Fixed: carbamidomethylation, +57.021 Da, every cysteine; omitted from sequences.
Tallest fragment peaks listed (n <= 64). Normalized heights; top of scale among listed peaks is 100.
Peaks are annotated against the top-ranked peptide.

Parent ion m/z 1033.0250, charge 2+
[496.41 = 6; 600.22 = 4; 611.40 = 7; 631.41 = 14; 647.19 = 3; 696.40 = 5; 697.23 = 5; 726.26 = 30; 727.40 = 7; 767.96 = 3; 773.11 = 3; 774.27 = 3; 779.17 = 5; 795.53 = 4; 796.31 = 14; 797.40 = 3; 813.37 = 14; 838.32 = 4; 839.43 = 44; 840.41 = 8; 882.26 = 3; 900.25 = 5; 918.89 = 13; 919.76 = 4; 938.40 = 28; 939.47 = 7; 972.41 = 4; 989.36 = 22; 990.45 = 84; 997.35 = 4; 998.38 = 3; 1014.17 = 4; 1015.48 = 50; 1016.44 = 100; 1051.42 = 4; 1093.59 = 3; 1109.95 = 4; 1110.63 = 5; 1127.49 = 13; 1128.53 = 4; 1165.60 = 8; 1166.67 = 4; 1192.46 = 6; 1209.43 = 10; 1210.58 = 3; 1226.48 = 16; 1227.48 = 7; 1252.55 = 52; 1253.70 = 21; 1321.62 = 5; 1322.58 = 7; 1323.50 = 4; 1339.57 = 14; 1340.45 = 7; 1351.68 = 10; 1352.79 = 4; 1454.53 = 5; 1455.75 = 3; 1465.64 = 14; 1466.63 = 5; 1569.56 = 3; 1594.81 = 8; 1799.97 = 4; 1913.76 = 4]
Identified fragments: 1252.55: y11 | 839.43: y7 | 726.26: y6 | 938.40: y8 | 1253.70: y11+i | 1226.48: b11 | 796.31: b7-17 | 1339.57: b12 | 1465.64: y13 | 813.37: b7 | 918.89: y16^2 | 1127.49: b10 | 1209.43: b11-17 | 1351.68: y12 | 1165.60: y10 | 1594.81: y14 | 840.41: y7+i | 939.47: y8+i | 611.40: y5 | 727.40: y6+i | 1227.48: b11+i | 1322.58: b12-17 | 1340.45: b12+i | 496.41: y4 | 1110.63: b10-17 | 696.40: b6-18 | 1454.53: b13 | 1466.63: y13+i | 900.25: b8 | 1321.62: b12-18 | 1323.50: b12-17+i | 1051.42: y9 | 1128.53: b10+i | 1799.97: b16 | 1166.67: y10+i | 997.35: b9-17 | 1352.79: y12+i | 600.22: b5 | 1210.58: b11-17+i | 797.40: b7-17+i | 1569.56: b14 | 882.26: b8-18
Call: VENQENVSNLVIDDTELK(+6)
Est. probability: 0.99
Precursor mass error: +1.8 ppm; Matched intensity: 57%; Bonds covered: 13 of 17; Protein's organism: Mus musculus; Precursor neutral mass: 2064.035 Da; Stretches of unproven order: V1-E2, N3-Q4, T15-E16, L17-K18

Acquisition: In terms of species, the sample is from Mus musculus. Experimental condition: strain: TtT/GF; material: cultured cells; silac mix: vehicle (light) and SB431542 TGFβ receptor I inhibitor (heavy); fraction: fraction 1. Digestion: trypsin. Instrument | LTQ Orbitrap. The fragment scans are low resolution (about ±0.5 m/z).